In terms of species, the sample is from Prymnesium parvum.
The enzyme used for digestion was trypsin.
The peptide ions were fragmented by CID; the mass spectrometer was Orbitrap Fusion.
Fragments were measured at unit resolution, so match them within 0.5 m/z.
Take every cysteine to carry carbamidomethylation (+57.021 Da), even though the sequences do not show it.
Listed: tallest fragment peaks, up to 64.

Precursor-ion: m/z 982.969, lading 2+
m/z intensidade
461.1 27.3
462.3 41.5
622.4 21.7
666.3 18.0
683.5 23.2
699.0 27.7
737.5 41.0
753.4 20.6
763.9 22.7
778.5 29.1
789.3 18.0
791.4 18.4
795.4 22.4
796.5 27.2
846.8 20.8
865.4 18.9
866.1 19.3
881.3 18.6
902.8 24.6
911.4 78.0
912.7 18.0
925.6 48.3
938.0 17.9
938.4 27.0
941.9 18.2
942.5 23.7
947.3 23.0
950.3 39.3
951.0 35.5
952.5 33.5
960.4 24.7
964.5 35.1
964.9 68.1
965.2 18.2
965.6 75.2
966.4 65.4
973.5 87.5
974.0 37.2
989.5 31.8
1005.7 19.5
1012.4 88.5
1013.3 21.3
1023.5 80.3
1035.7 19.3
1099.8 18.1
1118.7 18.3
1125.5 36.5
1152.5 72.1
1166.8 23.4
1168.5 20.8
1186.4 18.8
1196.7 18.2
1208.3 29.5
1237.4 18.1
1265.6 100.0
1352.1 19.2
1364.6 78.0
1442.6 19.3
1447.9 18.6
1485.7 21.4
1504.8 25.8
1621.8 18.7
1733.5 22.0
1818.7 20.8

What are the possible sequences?
1. TNANSLVLEGTQDCPAFK (prob. 0.99)

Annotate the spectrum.
y4 at 462.3; y5 at 622.4; y6 at 737.5; y7 at 865.4; y9 at 1023.5; y10 at 1152.5; y11 at 1265.6; y12 at 1364.6; b9 at 942.5; b8-H2O at 795.4; b8-NH3 at 796.5; b14-H2O at 1485.7; parent-H2O(2+) at 974.0

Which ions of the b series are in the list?
b9.

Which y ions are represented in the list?
y4, y5, y6, y7, y9, y10, y11 and y12.

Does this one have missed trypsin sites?
It has none.

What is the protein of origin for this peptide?
Uncharacterized protein (AB1Y20_007607, A0AB34IY90), residues 128 to 145.